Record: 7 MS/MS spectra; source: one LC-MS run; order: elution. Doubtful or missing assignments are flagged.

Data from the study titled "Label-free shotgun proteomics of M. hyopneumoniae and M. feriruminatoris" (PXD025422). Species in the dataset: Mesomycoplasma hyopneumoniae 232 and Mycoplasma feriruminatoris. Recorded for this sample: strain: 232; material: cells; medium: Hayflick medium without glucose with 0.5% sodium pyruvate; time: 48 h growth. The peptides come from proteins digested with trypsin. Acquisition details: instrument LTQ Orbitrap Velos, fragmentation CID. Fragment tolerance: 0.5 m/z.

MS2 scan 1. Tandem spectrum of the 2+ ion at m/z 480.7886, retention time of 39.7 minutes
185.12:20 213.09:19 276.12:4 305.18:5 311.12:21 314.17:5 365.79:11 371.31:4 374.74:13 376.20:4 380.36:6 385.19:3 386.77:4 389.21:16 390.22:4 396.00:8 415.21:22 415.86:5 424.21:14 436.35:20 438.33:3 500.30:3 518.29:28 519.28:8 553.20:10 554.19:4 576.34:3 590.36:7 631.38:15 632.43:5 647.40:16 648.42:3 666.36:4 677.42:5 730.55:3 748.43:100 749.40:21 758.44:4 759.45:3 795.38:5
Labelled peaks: [(185.12, "a2"), (213.09, "b2"), (305.18, "y3"), (314.17, "b3"), (365.79, "y8-H2O²⁺"), (371.31, "b4"), (374.74, "y8²⁺"), (376.20, "y4"), (415.21, "y9-H2O²⁺"), (424.21, "y9²⁺"), (590.36, "y6"), (647.40, "y7"), (648.42, "y7 isotope"), (748.43, "y8"), (749.40, "y8 isotope")]
Leading candidate: LVTGITATGK 90%
Precursor neutral mass: 959.563 Da

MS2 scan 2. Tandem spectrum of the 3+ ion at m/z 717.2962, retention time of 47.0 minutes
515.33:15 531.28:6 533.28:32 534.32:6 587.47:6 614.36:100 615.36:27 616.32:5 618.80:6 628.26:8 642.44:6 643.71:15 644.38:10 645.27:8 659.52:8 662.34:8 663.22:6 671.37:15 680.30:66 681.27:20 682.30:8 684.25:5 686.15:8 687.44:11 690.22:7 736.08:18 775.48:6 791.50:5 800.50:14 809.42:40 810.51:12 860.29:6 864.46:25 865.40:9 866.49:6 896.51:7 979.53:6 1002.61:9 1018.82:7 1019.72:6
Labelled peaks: nothing assigned
Leading candidate: unknown
Precursor neutral mass: 2148.867 Da

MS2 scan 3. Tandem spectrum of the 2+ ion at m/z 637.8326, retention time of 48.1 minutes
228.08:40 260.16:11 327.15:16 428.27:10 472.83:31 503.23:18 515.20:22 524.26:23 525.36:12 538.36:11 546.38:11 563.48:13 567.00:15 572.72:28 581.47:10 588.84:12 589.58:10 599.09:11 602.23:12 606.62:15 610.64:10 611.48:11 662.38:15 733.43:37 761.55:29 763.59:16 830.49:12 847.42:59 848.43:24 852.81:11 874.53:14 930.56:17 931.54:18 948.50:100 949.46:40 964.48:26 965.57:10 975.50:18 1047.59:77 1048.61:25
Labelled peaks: [(228.08, "b2"), (260.16, "y2"), (327.15, "b3"), (428.27, "b4"), (503.23, "y4"), (524.26, "b5-H2O or y9²⁺"), (581.47, "y10²⁺"), (733.43, "y6"), (830.49, "y7-NH3"), (847.42, "y7"), (848.43, "y7 isotope"), (948.50, "y8"), (949.46, "y8 isotope"), (1047.59, "y9"), (1048.61, "y9 isotope")]
Leading candidate: INVTNTENELK 98%
Precursor neutral mass: 1273.651 Da

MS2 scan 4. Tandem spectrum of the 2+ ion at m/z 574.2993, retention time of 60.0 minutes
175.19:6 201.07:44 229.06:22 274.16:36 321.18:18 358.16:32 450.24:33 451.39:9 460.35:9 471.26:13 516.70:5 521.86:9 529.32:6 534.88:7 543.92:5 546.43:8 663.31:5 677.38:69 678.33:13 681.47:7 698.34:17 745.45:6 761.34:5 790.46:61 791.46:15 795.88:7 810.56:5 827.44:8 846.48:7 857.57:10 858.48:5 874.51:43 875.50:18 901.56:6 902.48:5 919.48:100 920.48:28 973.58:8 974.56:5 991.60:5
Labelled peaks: [(201.07, "a2"), (229.06, "b2"), (321.18, "y3"), (358.16, "b3"), (450.24, "y4"), (451.39, "y4 isotope"), (460.35, "y8²⁺"), (471.26, "b4"), (516.70, "y9²⁺"), (677.38, "y6"), (678.33, "y6 isotope"), (681.47, "b6-NH3"), (698.34, "b6"), (790.46, "y7"), (791.46, "y7 isotope"), (827.44, "b7"), (901.56, "y8-H2O"), (919.48, "y8"), (920.48, "y8 isotope"), (973.58, "a9")]
Leading candidate: DIELNIESSK 85%
Precursor neutral mass: 1146.584 Da

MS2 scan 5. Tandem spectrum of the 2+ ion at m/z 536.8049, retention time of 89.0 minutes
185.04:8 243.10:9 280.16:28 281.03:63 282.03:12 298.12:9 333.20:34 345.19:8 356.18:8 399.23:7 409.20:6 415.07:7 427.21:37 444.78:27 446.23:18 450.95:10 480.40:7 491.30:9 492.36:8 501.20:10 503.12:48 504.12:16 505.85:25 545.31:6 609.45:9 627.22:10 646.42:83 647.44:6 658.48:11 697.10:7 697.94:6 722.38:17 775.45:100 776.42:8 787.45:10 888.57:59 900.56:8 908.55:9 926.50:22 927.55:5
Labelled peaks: nothing assigned
Leading candidate: none found
Precursor neutral mass: 1071.595 Da

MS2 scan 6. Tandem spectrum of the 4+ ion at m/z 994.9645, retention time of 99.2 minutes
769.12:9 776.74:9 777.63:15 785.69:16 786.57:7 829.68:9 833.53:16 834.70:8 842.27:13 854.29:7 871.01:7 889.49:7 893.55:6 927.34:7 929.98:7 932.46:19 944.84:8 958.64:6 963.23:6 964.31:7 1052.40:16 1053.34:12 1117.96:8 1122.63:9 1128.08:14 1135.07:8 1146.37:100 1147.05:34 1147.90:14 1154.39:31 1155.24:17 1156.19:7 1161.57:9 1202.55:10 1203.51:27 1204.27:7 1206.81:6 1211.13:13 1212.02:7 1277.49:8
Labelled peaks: nothing assigned
Leading candidate: no reliable match
Precursor neutral mass: 3975.829 Da

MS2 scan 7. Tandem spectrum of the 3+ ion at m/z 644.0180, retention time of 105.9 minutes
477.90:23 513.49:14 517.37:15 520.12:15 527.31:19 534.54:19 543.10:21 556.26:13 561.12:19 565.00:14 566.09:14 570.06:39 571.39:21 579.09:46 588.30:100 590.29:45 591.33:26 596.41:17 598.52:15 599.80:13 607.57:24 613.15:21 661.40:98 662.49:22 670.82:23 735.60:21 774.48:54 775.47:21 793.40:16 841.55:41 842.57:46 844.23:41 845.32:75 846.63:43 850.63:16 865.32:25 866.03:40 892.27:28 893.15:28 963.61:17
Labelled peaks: [(477.90, "b9²⁺"), (517.37, "b5"), (534.54, "b10-H2O²⁺"), (570.06, "b11-H2O²⁺"), (579.09, "b11²⁺"), (590.29, "y5"), (661.40, "y6"), (662.49, "y6 isotope"), (670.82, "b13²⁺"), (735.60, "b14²⁺"), (774.48, "y7"), (775.47, "y7 isotope"), (841.55, "b8"), (845.32, "y8")]
Leading candidate: KPFGSLPNLMAIAENVTK 90%
Precursor neutral mass: 1929.032 Da